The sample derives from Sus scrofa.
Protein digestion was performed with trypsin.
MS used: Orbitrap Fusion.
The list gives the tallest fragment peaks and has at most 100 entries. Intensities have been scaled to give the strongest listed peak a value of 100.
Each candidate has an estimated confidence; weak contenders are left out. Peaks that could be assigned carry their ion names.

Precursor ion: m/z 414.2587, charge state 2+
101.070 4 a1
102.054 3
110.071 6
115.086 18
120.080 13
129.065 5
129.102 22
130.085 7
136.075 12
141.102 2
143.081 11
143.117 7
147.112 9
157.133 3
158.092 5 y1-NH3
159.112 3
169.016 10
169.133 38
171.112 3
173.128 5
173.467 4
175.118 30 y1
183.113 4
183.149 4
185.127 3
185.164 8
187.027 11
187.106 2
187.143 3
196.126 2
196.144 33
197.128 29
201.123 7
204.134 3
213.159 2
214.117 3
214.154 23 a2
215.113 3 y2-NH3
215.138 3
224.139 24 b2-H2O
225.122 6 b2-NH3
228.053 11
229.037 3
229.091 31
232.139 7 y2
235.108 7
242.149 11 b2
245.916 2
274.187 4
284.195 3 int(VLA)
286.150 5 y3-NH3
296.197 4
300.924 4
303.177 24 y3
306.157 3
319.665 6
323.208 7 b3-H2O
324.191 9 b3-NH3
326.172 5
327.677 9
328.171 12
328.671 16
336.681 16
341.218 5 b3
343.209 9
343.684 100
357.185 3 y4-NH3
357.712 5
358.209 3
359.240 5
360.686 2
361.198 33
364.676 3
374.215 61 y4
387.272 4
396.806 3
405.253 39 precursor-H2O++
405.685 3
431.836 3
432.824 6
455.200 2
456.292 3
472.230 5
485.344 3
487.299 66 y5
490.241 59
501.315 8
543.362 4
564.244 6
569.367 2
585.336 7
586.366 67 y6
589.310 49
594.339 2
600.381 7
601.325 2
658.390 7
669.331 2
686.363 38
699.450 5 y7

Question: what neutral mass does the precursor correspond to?
That works out to 826.503 Da: (m/z − 1.00728) × 2.

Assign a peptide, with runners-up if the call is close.
QLVLAAGR - secure, 99%

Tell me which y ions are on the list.
y1, y2, y3, y4, y5, y6 and y7.